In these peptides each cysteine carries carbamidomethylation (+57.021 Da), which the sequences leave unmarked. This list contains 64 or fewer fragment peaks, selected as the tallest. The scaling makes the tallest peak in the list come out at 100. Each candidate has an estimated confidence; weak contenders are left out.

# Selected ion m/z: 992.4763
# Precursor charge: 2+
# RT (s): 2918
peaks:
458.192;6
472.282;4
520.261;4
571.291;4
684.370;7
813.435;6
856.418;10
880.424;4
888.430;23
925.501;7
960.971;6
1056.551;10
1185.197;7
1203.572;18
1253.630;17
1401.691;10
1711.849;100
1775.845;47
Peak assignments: y4 (458.19), y5 (571.29), y6 (684.37), y8 (925.50), y9 (1056.55), y10 (1203.57), y15 (1775.85), y15++ (888.43), b5 (520.26), y11-CH4SO (1253.63), y15-CH4SO (1711.85)
Best match: AHPDVFNM(ox)MLQILED(-h2o)GR [low, 50%]; alternatively AHPDVFNM(ox)MLQILE(-h2o)DGR [very low, 35%]
Observed mass: 1982.938 Da

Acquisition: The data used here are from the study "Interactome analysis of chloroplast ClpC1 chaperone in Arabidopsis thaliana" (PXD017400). Species of origin: Arabidopsis thaliana. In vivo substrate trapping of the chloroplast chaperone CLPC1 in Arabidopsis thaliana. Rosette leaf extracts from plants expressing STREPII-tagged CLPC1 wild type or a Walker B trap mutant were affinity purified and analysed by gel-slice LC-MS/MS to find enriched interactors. Sample details: material: rosette leaf, StrepTactin affinity eluate. Digestion protease: trypsin. Data were collected on Q Exactive.